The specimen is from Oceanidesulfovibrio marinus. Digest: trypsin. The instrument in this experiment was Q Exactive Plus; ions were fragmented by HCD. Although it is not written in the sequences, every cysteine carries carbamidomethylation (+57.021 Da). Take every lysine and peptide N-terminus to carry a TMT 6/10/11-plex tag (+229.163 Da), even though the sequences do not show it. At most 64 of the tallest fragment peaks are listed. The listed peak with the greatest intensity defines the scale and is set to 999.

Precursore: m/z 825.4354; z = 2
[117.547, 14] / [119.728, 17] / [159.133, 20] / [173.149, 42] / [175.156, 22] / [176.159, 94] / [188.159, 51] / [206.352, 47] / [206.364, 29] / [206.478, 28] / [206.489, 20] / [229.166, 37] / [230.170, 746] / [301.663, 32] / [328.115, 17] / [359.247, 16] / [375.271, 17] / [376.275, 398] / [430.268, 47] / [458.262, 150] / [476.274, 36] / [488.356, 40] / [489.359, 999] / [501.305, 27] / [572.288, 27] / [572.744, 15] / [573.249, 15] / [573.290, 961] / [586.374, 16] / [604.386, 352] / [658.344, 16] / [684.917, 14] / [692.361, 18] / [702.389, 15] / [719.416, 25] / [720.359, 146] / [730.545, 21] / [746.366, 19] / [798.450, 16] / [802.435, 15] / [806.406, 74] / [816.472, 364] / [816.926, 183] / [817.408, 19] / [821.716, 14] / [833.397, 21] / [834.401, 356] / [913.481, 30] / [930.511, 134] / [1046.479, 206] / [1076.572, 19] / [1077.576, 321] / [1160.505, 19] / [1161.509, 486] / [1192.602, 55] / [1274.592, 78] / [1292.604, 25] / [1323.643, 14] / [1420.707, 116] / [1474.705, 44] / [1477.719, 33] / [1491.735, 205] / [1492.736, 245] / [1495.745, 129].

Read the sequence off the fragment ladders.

Precursor m/z 825.4354 at 2+ works out to 1648.856 Da neutral mass.

Series: y; read from: C-terminus; start: water plus a proton (19.018):
y1 376.275: +357.257 = K(+229.16)
y2 489.359: +113.084 = L/I
y3 604.386: +115.027 = D
y4 719.416: +115.030 = D
y5 816.472: +97.056 = P
y6 930.511: +114.039 = N
y7 1077.576: +147.065 = F
y8 1192.602: +115.026 = D
y9 1323.643: +131.041 = M
From the last y ion up to MH+: 326.22 = P with the terminal +229.16

b ladder, read from the N-terminal end, beginning with a proton (1.007):
b2 458.262: +457.255 = maybe D + L/I, or E + V, or M + P, or N + N, after taking off the terminal +229.16; order not shown
b3 573.290: +115.028 = D
b4 720.359: +147.069 = F
b5 834.401: +114.042 = N
b7 1046.479: +212.078 = maybe D + P; order not shown
b8 1161.509: +115.030 = D
b9 1274.592: +113.083 = L/I
Gap from the last b ion to MH+ - H2O: 357.26 = K(+229.16)

We match the spectrum to PMDFNPDDIK, calculated mass 1648.854 Da. These steps cannot tell L from I.

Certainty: firm, 99%
Assigned peaks: 230.170 = tag ion; 328.115 = PDD internal; 359.247 = y1-NH3; 376.275 = y1; 430.268 = a2; 458.262 = b2; 489.359 = y2; 573.290 = b3; 586.374 = y3-H2O; 604.386 = y3; 692.361 = a4; 702.389 = y4-NH3; 719.416 = y4; 720.359 = b4; 798.450 = y5-H2O; 806.406 = a5; 816.472 = y5; 816.926 = p-NH3++; 834.401 = b5; 913.481 = y6-NH3; 930.511 = y6; 1046.479 = b7; 1077.576 = y7; 1161.509 = b8; 1192.602 = y8; 1274.592 = b9; 1323.643 = y9